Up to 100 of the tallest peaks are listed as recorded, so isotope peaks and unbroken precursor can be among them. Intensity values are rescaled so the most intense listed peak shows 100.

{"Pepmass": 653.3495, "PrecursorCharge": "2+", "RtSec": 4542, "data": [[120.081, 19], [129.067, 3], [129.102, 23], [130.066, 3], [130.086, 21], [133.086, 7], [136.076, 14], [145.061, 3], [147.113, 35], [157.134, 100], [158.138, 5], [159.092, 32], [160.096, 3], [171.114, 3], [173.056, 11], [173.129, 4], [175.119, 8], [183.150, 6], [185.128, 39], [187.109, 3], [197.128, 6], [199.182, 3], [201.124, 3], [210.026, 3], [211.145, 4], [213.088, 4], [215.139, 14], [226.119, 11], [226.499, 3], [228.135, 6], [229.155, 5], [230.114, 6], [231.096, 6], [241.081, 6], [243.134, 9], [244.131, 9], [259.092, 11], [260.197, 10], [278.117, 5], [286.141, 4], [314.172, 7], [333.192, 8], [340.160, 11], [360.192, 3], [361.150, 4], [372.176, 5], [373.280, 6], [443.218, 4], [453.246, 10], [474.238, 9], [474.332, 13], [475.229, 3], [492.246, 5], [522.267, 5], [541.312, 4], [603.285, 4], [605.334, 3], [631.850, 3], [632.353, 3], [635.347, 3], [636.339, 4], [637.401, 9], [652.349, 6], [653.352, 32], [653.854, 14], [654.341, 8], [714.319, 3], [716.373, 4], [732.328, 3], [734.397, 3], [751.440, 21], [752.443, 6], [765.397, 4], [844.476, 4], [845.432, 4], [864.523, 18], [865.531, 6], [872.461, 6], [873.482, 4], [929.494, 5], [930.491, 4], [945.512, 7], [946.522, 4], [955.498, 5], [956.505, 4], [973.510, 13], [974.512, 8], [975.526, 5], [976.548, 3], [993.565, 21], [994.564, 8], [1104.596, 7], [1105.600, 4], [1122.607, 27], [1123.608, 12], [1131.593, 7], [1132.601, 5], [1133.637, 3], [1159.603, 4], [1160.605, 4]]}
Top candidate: [Carbamyl]-EIVRPSFTWK, 75%
Annotation: 147.113 y(1), 333.192 y(2), 765.397 y(6), 1133.637 y(9), 173.056 b(1), 286.141 b(2), 541.312 b(4), 872.461 b(7), 973.510 b(8), 1159.603 b(9), 129.102 y(1)-H2O, 130.086 y(1)-NH3, 955.498 b(8)-H2O, 145.061 a(1), 945.512 a(8), 1131.593 a(9), 653.352 prec++, 120.081 immonium F, 159.092 immonium W, 160.096 immonium W 13C, 653.854 prec++ 13C, 946.522 a(8) 13C, 956.505 b(8)-H2O 13C, 974.512 b(8) 13C, 1132.601 a(9) 13C, 1160.605 b(9) 13C

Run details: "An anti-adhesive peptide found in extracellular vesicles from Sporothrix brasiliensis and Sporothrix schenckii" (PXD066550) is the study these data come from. The sample originates from Sporothrix sp. EVs lyophilized, bead-lysed in 8 M urea, reduced (DTT), alkylated (iodoacetamide), trypsin-digested, stage-tip desalted; nanoLC C18 90-min gradient on Orbitrap Exploris 480, DDA with HCD. The peptides result from digestion with trypsin. Fragmentation was carried out by HCD, with Orbitrap Exploris 480 as the instrument.